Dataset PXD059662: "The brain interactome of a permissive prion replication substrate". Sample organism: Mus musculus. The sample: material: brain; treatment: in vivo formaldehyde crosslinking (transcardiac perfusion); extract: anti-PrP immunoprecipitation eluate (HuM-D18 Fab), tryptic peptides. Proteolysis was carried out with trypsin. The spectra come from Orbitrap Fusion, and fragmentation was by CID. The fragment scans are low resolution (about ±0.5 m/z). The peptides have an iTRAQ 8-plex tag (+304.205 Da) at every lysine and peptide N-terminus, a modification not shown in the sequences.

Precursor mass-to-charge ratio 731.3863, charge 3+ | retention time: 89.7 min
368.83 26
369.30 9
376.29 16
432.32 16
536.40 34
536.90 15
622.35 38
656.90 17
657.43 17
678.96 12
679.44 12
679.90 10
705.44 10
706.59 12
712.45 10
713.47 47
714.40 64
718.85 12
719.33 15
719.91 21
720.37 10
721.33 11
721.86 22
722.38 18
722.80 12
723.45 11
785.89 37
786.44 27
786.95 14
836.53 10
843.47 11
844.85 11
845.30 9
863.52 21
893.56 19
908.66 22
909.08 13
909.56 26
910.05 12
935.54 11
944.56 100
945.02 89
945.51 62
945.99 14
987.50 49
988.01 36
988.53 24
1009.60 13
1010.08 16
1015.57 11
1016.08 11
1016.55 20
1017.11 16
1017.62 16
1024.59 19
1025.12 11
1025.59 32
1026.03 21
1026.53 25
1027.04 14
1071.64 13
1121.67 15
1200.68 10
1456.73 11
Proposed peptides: {"AMDTLGVEYGDKER": "high"}
PTMs: only the fixed ones
Molecular formula: C80[13C]14H154N24[15N]2O31S
Precursor mass error: -1.5 ppm
Intensity explained: 29%
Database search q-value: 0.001
Protein: Guanine nucleotide-binding protein G(o) subunit alpha (Gnao1, P18872)
Species: Mus musculus
Assigned peaks: {"945.02": "b12++", "622.35": "b3", "785.89": "y11++", "536.40": "y6++", "368.83": "y3++", "908.66": "y5", "893.56": "b6", "376.29": "b1", "1121.67": "b8", "909.08": "y13++", "1009.60": "b13++", "1071.64": "y6", "678.96": "y9++", "1456.73": "b11", "843.47": "y12++", "836.53": "b5", "1200.68": "y7", "705.44": "b4-H2O"}